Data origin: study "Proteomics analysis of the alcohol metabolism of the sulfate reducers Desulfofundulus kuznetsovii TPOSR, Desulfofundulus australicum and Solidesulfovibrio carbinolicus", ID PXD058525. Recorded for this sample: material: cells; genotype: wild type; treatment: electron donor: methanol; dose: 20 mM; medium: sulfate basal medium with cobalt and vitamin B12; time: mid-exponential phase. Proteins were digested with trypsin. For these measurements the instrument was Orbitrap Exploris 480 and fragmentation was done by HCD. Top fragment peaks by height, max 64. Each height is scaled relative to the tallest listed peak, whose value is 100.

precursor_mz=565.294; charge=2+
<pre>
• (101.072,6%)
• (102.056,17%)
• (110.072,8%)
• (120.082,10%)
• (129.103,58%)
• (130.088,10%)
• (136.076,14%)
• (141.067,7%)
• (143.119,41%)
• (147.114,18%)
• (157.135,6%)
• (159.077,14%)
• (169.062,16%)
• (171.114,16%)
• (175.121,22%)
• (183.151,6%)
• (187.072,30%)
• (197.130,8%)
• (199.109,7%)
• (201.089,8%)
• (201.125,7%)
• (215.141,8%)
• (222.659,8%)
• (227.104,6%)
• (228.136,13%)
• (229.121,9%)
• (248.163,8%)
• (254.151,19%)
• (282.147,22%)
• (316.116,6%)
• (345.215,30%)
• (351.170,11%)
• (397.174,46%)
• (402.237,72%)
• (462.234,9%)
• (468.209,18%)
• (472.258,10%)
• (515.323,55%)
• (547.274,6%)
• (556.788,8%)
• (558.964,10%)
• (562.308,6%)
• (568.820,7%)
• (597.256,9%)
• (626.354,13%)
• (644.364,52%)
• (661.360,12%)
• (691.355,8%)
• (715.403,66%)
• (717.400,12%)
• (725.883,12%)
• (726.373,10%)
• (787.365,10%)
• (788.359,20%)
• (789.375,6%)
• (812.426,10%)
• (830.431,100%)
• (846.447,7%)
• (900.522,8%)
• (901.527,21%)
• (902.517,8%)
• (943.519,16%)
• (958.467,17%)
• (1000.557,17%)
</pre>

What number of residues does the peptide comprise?
Peptide length = 11 residues.

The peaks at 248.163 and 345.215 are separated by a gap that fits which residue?
A difference of 97.052 is observed; it matches proline (P), residue mass 97.053.

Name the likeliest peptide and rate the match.
EGLDAELGPTK
Confidence in the match: confident

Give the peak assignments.
102.056: a(1)
129.103: y(1)-H2O
130.088: y(1)-NH3
143.119: GL-CO internal
147.114: y(1)
159.077: a(2)
169.062: b(2)-H2O
171.114: GL internal
187.072: b(2)
199.109: PT internal
201.089: AE internal
201.125: LD-CO internal
229.121: LD internal
248.163: y(2)
282.147: b(3)-H2O
316.116: DAE internal
345.215: y(3)
397.174: b(4)-H2O
402.237: y(4)
468.209: b(5)-H2O
472.258: y(9)(2+)
515.323: y(5)
597.256: b(6)-H2O
626.354: y(6)-H2O
644.364: y(6)
715.403: y(7)
812.426: y(8)-H2O
830.431: y(8)
943.519: y(9)

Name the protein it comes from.
Uncharacterized protein (C3Y92_02880, A0A4P6HY60, Solidesulfovibrio carbinolicus), residues 109 to 119.